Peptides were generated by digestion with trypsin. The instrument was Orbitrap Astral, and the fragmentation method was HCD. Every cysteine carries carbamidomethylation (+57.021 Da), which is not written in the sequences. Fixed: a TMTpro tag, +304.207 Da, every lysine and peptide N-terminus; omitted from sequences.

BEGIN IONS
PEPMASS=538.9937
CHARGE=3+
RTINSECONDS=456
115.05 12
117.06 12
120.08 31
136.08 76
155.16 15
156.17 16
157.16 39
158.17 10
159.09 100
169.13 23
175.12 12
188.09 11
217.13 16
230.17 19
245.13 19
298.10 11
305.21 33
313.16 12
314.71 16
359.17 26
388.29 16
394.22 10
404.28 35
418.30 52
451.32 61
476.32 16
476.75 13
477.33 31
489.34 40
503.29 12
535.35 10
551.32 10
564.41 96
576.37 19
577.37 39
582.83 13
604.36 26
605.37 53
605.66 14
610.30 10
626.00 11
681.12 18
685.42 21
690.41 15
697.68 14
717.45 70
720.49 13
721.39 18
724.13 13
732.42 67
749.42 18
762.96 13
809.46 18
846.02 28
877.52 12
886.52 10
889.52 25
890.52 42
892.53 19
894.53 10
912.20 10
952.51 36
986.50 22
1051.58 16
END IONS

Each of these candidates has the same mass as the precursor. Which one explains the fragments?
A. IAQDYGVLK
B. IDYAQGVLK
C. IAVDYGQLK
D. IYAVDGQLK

A, sequence IAQDYGVLK. Totals of matched b and y ions: 8 for A, 6 for B, 5 for C and 4 for D.

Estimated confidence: 0.99
Fragment annotation:
136.08	Y immonium
305.21	cleaved tag
418.30	b1
451.32	y1
489.34	b2
564.41	y2
720.49	y4
732.42	b4
952.51	b6
1051.58	b7